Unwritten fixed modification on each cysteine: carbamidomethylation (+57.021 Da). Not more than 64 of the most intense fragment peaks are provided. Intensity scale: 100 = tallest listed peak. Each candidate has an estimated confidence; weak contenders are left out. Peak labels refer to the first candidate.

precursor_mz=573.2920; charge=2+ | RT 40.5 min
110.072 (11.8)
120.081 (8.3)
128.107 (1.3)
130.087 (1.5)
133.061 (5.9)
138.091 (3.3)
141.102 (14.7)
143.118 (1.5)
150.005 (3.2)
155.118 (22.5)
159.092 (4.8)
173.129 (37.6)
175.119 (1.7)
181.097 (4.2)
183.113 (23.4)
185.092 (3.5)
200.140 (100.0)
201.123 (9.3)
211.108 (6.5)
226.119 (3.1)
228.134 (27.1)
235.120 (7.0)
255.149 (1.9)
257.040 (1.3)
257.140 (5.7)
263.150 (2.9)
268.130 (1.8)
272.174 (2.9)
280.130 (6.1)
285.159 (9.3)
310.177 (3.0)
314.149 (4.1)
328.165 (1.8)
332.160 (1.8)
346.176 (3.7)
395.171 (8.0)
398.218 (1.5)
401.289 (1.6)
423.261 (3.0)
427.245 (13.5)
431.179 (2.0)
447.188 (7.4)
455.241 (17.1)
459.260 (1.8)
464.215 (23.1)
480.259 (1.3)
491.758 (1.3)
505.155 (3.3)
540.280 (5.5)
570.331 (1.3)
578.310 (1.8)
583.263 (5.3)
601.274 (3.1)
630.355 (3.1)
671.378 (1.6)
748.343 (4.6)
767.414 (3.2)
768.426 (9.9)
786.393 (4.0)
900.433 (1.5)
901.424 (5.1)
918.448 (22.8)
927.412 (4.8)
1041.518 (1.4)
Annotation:
133.06  y1+ +N
280.13  y2+ +F
464.22  y4+ +PS
601.27  y5+ +H
748.34  y6+ +F
918.45  y8+ +GI
228.13  b2+ +NI
285.16  b3+ +G
447.19  y4-NH3+
583.26  y5-H2O+
900.43  y8-H2O+
901.42  y8-NH3+
211.11  b2-NH3+
268.13  b3-NH3+
200.14  a2+
185.09  internal PS
235.12  internal HP
314.15  internal PSF-H2O
332.16  internal PSF
398.22  internal IFH
455.24  internal GIFH
110.07  immonium H
120.08  immonium F
Proposed peptide: NIGIFHPSFN (confidence 99%)
Mods: none | Elemental formula: C54H76N14O14 | Calculated monoisotopic mass: 1144.5665 Da | Matched intensity: 56% | Taxon: Homo sapiens | Neutral mass: 1144.569 Da | Stretches of unproven order: N1-I2, P7-S8

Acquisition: The sample was taken from Homo sapiens. Acquired with HCD fragmentation.